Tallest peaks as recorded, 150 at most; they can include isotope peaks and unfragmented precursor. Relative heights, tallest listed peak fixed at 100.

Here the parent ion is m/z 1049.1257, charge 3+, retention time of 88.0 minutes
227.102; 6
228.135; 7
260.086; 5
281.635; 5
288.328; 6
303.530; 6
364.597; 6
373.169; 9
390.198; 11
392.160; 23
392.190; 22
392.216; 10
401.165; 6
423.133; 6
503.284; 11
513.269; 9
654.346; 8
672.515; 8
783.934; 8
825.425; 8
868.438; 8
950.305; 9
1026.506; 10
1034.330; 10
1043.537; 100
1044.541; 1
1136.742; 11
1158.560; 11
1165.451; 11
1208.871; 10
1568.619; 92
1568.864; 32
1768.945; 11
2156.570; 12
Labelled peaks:
1043.537  y10
390.198  y3
1158.560  y11
503.284  y4
1026.506  y10-NH3
950.305  b8
373.169  y3-NH3
513.269  y10-H2O^2
423.133  C[Carbamidomethyl]FD internal
1044.541  y10 13C
Likeliest peptide: MMGC[Carbamidomethyl]DPEETILNAFAC[Carbamidomethyl]FDPEGTGVINEK
Confidence in the match: 0.60
Also possible: none close

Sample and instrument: The biological source of the sample is Schistosoma mansoni. Experimental condition: material: esophageal fragment; time: adult, 45 days after mouse infection. The sample was digested using trypsin.